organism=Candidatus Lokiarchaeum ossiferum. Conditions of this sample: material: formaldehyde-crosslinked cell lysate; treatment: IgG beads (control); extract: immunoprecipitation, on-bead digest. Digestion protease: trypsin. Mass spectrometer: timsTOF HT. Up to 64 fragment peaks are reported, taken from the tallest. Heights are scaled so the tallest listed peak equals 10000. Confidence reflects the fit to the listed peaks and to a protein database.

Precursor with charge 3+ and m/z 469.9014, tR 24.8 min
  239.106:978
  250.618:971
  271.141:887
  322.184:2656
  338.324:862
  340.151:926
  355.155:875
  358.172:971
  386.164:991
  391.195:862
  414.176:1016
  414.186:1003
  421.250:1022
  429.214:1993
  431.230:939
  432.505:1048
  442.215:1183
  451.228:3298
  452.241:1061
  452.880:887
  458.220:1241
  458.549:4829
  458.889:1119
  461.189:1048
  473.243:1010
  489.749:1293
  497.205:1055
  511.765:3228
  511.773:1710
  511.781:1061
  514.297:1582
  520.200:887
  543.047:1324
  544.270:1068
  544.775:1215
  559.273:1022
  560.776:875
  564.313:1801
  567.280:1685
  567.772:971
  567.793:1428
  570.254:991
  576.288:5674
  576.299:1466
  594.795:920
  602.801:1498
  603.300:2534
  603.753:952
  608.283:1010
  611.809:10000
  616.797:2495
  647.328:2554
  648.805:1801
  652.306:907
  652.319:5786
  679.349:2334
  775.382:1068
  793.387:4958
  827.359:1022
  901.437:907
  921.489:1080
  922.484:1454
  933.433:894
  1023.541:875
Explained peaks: 322.18 y2 | 451.23 y3 | 564.31 y4 | 679.35 y5 | 793.39 y6 | 921.49 y7 | 511.77 y8^2+ | 576.29 y9^2+ | 611.81 y10^2+ | 647.33 y11^2+ | 386.16 b4 | 775.38 y6-H2O | 452.24 y7-H2O^2+ | 567.28 y9-H2O^2+ | 567.77 y9-NH3^2+ | 602.80 y10-H2O^2+ | 603.30 y10-NH3^2+ | 827.36 b8-NH3 | 414.18 b8-NH3^2+ | 608.28 b11-H2O^2+ | 358.17 a4
Ranked matches:
1) NAAETKNDIEFR [high, 99%]
Mass error: +2.4 ppm; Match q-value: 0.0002; Taxon: Candidatus Lokiarchaeum; Observed mass: 1406.682 Da